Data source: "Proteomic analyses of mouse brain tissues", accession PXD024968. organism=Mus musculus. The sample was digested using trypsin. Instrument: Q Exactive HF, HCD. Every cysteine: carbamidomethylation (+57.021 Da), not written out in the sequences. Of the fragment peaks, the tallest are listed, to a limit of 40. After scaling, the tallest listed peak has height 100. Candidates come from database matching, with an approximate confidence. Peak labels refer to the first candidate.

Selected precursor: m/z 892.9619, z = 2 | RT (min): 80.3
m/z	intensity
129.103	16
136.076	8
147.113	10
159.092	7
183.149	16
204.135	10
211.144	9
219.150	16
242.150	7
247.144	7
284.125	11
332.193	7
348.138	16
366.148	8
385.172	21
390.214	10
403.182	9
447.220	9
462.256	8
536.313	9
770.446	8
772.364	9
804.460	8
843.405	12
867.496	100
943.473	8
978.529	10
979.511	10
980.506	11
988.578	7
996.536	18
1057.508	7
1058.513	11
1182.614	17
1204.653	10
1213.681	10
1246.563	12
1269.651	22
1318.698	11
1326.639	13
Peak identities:
867.496  y9
1269.651  y12
385.172  b4-H2O
996.536  y10
1182.614  y11
129.103  y1-H2O
183.149  PL-CO internal
284.125  b3-H2O
980.506  y10-NH3 13C
147.113  y1
978.529  y10-H2O
979.511  y10-NH3
447.220  y5
403.182  b4
211.144  PL internal
770.446  y8
332.193  y4
159.092  imm. W
Assignment: DSVTLSWEPPLIDGGAK - 99%
Formula: C80H125N19O27; Calculated mass: 1783.8992 Da; Precursor error: +5.6 ppm; Matched intensity: 59%; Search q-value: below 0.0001; Species: Mus musculus; Residues whose order the peaks leave open: D1-T4, P10-I12, G14-A16